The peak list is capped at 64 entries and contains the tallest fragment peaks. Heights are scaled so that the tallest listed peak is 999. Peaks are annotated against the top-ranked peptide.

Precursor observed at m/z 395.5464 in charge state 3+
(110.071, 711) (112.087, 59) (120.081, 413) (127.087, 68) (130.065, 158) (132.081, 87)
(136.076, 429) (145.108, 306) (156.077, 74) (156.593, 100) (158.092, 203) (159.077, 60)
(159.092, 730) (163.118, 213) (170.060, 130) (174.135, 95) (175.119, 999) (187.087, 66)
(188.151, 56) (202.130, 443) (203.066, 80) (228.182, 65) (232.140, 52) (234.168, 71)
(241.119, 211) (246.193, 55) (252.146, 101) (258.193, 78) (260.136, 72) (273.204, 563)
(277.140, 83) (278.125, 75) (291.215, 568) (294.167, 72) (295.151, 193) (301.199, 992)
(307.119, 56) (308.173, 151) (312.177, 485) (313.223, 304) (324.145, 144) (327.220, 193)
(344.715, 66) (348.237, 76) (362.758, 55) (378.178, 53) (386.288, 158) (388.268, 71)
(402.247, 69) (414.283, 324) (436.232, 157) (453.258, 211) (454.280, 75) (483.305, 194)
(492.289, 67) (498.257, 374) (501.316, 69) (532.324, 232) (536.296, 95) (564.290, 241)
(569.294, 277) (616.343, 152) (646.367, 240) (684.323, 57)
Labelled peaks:
y1 +R 175.119
y2 +H 312.177
y2^2 156.593
y3 +W 498.257
y4 +A 569.294
y5 +N(+0.98) 684.323
b1 +(+144.10)-G 202.130
b2 +V 301.199
b3 +L 414.283
b4 +S 501.316
b5 +N(+0.98) 616.343
y1-NH3 158.092
y2-H2O 294.167
y2-NH3 295.151
y3-NH3^2 241.119
b4-H2O 483.305
a1 174.135
a2 273.204
a3 386.288
int SN(+0.98) 203.066
int WH 324.145
imm H 110.071
imm R-NH3 112.087
imm W 159.092
tag ion 145.108
Match: (+144.10)-GVLSN(+0.98)AWHR - high, 99%
Modified residues: an iTRAQ 4-plex tag on the N-terminus and deamidation on N5 | Calculated mass: 1183.6220 Da | Error: -3.9 ppm | Matched intensity: 60% | Source protein: Sulfite oxidase, mitochondrial (Suox, Q8R086) | Protein's organism: Mus musculus | Residues the ladder does not order: none

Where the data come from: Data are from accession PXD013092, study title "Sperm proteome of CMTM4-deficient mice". Species of origin: Mus musculus. The sample: material: sperm; itraq mix: Cmtm4 knockout and wild type. Protease: trypsin. The spectra were recorded on Q Exactive.